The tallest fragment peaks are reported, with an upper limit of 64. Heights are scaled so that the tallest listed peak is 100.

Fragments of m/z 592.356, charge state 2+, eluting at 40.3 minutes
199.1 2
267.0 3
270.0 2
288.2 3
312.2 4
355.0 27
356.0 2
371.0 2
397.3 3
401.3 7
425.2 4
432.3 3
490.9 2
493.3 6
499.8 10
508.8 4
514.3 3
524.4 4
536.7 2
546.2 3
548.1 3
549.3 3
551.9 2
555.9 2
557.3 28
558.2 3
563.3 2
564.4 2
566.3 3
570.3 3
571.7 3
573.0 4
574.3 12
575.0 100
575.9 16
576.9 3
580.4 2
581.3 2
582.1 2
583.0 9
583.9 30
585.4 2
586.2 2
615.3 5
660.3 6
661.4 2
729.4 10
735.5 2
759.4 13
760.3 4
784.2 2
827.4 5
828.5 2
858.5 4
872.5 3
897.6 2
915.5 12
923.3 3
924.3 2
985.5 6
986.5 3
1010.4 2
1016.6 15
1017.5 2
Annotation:
199.1 → b2
312.2 → b3
397.3 → a4
425.2 → b4
432.3 → y4
493.3 → y9++
524.4 → b5
546.2 → y5
583.0 → p-H2O++
660.3 → y6
661.4 → y6 13C
759.4 → y7
760.3 → y7 13C
872.5 → y8
985.5 → y9
986.5 → y9 13C
Peptide: VVLIVNNPTSK
P(correct): 99%
Could also be: none
Mods: none
Explained intensity: 17%
Bond coverage: 6 of 10
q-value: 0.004
Residues whose order the peaks leave open: P8-K11

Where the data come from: Proteolysis: trypsin. Fragmentation method: CID. The fragment scans are low resolution (about ±0.5 m/z).